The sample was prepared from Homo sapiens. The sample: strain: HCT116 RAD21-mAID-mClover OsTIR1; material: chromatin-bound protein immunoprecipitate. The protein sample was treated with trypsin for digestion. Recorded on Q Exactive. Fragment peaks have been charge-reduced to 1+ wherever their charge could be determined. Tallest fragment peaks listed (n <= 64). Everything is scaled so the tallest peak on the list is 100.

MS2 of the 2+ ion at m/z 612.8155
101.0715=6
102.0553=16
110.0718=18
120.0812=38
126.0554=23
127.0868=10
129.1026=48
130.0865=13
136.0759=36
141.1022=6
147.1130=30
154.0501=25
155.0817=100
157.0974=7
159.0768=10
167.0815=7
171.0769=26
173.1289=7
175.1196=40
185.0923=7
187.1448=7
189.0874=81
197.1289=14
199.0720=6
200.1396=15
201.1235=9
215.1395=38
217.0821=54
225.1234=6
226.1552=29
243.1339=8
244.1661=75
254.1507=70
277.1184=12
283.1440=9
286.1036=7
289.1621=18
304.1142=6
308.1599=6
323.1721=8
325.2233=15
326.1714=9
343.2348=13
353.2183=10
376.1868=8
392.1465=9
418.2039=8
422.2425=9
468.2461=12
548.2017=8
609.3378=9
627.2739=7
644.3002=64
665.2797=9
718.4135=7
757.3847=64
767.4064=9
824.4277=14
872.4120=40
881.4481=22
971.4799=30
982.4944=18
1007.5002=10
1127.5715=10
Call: ELTGGGTTFSVR [0.95]
Modifications: none
Theoretical neutral mass: 1223.6146 Da
Explained intensity: 17%
Backbone bonds with an ion: 6 of 11
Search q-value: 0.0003
From protein: Bromodomain-containing protein 1 (BRD1, O95696)
Residues: 369-380
Protein's organism: Homo sapiens
Measured neutral mass: 1223.616 Da
Order not shown by the fragments: E1-L2, G6-T7, T8-V11
What each peak is: 102.06: a1; 120.08: Imm-F; 175.12: y1; 215.14: a2; 225.12: b2-18; 243.13: b2; 326.17: b3-18; 609.34: y5; 767.41: y7; 824.43: y8; 881.45: y9; 982.49: y10
Further peaks fit a co-eluting peptide: PGVVDLPEENR (2+), giving 155.08: b2; 254.15: b3; 289.16: y2; 353.22: b4; 418.20: y3; 468.25: b5; 644.30: y5; 757.38: y6; 872.41: y7; 971.48: y8; 1127.57: y10